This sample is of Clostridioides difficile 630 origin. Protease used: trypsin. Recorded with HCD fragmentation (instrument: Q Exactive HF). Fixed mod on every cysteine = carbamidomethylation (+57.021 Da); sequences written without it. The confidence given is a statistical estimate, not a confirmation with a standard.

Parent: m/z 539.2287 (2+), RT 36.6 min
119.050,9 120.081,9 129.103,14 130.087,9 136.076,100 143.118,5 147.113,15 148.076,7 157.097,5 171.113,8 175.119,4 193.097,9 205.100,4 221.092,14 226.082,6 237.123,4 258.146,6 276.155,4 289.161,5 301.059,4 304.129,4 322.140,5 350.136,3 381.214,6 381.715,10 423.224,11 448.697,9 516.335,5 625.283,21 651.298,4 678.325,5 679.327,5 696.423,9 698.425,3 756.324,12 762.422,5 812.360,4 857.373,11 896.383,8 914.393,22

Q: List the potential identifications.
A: YGTMSDFEK - fairly high

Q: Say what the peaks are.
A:
m/z 120.08: imm F
m/z 129.10: y1-H2O+
m/z 130.09: y1-NH3+
m/z 136.08: imm Y
m/z 147.11: y1+
m/z 193.10: a2+
m/z 221.09: b2+
m/z 258.15: y2-H2O+
m/z 276.16: y2+
m/z 304.13: b3-H2O+
m/z 322.14: b3+
m/z 350.14: int SDF
m/z 423.22: y3+
m/z 448.70: y8-H2O++
m/z 625.28: y5+
m/z 756.32: y6+
m/z 857.37: y7+
m/z 896.38: y8-H2O+
m/z 914.39: y8+

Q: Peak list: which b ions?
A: b2 and b3.

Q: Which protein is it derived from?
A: Trehalose-6-phosphate hydrolase (treA, Q184S7), residues 74 to 82.